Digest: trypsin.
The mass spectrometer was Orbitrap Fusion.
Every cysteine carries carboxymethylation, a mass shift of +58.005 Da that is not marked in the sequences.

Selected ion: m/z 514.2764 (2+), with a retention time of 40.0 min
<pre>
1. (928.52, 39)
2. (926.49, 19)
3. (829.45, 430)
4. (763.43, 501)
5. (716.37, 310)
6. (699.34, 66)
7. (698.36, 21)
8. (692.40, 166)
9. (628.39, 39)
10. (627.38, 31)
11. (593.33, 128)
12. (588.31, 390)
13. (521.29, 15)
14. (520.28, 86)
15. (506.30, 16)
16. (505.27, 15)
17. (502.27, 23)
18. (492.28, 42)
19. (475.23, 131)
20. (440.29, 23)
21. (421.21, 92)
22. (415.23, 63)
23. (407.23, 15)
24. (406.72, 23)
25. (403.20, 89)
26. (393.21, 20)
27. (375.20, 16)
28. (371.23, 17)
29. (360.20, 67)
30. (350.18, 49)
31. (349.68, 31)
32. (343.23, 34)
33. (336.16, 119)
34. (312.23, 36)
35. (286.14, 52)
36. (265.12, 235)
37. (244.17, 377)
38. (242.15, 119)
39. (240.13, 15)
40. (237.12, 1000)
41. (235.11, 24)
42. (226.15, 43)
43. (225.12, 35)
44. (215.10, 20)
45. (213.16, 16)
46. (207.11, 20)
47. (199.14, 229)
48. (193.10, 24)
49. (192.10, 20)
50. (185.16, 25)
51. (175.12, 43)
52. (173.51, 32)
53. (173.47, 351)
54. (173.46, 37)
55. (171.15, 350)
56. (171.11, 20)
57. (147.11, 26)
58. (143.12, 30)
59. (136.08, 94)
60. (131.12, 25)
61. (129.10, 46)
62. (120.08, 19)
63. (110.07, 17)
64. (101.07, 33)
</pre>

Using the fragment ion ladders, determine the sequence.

The precursor at m/z 514.2764 with charge 2+ has a neutral mass of 1026.538 Da.

Starting from water plus a proton (19.018), the y series reads from the C-terminus:
y1 147.11: +128.09 = K
y2 244.17: +97.06 = P
y3 343.23: +99.06 = V
y4 506.30: +163.07 = Y
y5 593.33: +87.03 = S
y6 692.40: +99.07 = V
y7 763.43: +71.03 = A
y8 926.49: +163.06 = Y
Gap from the last y ion to MH+: 101.06 = T

b ladder (N-terminus first), start = proton (1.007):
b2 265.12: +264.11 = a gap that could be T + Y
b3 336.16: +71.04 = A

The matching sequence is TYAVSYVPK, which has a calculated mass of 1026.539 Da.

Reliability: confident
Peaks accounted for: {"a2": 237.12, "y7": 763.43, "y2": 244.17, "b2": 265.12, "y6": 692.40, "y5": 593.33, "b3": 336.16, "imm(Y)": 136.08, "internal-YAVS": 421.21, "y1-H2O": 129.10, "y2-H2O": 226.15, "y3": 343.23, "internal-AV-CO": 143.12, "y1": 147.11, "internal-YA": 235.11, "internal-YA-CO": 207.11, "internal-AV": 171.11, "y8": 926.49, "y4": 506.30}
Probably mixed in: VVLQIDNAR (2+, m/z 514.30): y1 175.12, b2 199.14, b3 312.23, y3 360.20, b4 440.29, y4 475.23, y5 588.31, y6 716.37, y7 829.45, y8 928.52